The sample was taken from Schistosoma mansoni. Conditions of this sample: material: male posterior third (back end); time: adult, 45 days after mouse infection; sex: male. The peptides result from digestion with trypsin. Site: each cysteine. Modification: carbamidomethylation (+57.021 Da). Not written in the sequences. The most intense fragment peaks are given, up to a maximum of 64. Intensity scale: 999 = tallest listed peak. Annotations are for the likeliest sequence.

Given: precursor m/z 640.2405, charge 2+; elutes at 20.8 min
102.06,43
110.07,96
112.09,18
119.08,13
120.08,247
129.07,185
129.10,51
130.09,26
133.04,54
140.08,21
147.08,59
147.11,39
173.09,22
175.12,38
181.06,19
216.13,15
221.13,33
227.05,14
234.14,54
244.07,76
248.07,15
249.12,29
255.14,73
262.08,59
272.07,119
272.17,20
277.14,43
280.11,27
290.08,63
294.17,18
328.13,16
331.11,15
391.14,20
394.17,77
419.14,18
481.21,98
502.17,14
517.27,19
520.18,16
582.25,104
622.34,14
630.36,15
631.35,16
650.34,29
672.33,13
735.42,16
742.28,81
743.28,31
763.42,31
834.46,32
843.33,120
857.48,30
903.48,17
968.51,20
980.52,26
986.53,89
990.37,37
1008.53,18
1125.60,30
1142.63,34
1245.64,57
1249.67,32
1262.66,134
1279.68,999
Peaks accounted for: 147.11 y1 +K, 234.14 y2 +S, 394.17 y3 +C, 481.21 y4 +S, 582.25 y5 +T, 742.28 y6 +C, 843.33 y7 +T, 290.08 b2 +EC, 129.10 y1-H2O, 130.09 y1-NH3, 216.13 y2-H2O, 272.07 b2-H2O, 419.14 b3-H2O, 102.06 a1, 262.08 a2, 120.08 imm(F), 133.04 imm(C(cam))
Assignment: ECFTCTSCSK
Assignment confidence: secure
Other contenders: none
Modifications: only the fixed ones
Calculated mass: 1278.4679 Da
Precursor mass error: -1.1 ppm
Matched intensity: 32%
Backbone bonds with an ion: 8 of 9
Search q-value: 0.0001
Neutral mass: 1278.466 Da
Stretches of unproven order: E1-C2
Further peaks fit a co-eluting peptide: HRENLLASSPR (2+, m/z 640.35): 175.12 y1, 272.17 y2, 294.17 b2, 517.27 y5, 630.36 y6, 650.34 b5, 763.42 b6, 834.46 b7, 857.48 y8, 986.53 y9, 1142.63 y10